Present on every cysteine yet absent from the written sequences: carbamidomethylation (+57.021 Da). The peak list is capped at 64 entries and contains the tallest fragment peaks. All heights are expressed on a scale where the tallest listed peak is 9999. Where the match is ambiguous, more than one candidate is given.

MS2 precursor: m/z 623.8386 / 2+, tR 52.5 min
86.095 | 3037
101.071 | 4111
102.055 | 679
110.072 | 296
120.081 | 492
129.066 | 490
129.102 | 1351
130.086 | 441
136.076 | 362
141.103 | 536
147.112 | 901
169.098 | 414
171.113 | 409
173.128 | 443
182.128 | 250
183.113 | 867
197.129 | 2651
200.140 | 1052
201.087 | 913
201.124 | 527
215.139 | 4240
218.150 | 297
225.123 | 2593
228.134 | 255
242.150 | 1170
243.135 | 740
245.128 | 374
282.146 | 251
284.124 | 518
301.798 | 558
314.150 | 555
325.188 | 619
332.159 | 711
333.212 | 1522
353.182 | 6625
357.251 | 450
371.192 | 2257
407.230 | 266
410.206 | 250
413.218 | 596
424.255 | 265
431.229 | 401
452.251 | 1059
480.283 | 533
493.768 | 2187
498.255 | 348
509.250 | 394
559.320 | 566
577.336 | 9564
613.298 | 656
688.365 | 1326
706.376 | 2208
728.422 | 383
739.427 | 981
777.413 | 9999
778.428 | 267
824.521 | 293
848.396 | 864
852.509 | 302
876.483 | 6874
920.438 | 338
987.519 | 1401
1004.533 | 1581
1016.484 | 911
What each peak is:
147.112 y1 +K
333.212 y3 +SV
480.283 y4 +F
577.336 y5 +P
706.376 y6 +E
777.413 y7 +A
876.483 y8 +V
1004.533 y9 +Q
559.320 y10++ +L
243.135 b2 +EL
371.192 b3 +Q
129.102 y1-H2O
130.086 y1-NH3
688.365 y6-H2O
987.519 y9-NH3
493.768 y9-H2O++
225.123 b2-H2O
353.182 b3-H2O
452.251 b4-H2O
102.055 a1
215.139 a2
171.113 int(VA)
200.140 int(QV-CO)
201.087 int(AE)
228.134 int(QV)
242.150 int(LQ)
245.128 int(PF)
314.150 int(PFS-H2O)
332.159 int(PFS)
431.229 int(PFSV)
86.095 imm(L/I)
101.071 imm(Q)
120.081 imm(F)
ID: ELQVAEPFSVK, probability 99%
Modifications: none; Formula: C57H91N13O18; Precursor mass error: +1.7 ppm; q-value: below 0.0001; Organism: Sordaria macrospora

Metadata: The sample was taken from Sordaria macrospora. The sample: strain: R19027 (wild type); genotype: wild type; genome: PRJNA391581; material: mycelium; time: 7 days; medium: BMM liquid medium; method: trypsin digestion, pH 8. Proteins were digested with trypsin.